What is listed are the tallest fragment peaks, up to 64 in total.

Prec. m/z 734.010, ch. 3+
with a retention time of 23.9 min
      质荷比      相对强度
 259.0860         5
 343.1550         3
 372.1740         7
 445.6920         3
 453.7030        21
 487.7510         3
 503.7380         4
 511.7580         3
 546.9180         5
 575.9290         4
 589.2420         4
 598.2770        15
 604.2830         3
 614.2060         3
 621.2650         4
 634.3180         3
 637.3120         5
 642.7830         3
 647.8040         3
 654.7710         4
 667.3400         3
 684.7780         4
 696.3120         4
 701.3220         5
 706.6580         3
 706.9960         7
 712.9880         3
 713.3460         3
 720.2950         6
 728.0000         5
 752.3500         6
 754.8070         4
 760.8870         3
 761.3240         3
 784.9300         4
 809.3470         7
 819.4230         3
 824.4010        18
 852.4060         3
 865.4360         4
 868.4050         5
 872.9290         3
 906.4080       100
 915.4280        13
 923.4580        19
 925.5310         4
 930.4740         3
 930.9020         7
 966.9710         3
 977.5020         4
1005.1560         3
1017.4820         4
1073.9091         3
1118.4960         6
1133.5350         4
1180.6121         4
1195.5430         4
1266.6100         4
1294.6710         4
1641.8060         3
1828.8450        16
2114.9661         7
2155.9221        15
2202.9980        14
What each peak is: 906.41: y8+, 453.70: y8++, 1828.85: y17+, 809.35: y7+, 372.17: b3+, 752.35: b7+, 728.00: p-H2O+++, 637.31: b6+, 1195.54: b11+, 865.44: b8+, 1133.54: y10+
Suggested sequence: EEIPPADLSDQVPDTESETK
Probability: 0.90
Mods: none | Molecular formula: C92H146N22O40 | Calculated mass: 2199.0067 Da | Residues the ladder does not order: E1-I3, P4-A6, S9-D10, D14-K20

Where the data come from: organism=Sus scrofa domesticus. Experimental condition: material: wound fluid from dressing; time: 24 hours post infection (day 1); extract: endogenous peptides (30 kDa filtrate). Digest: trypsin. Mass spectrometer used: timsTOF HT.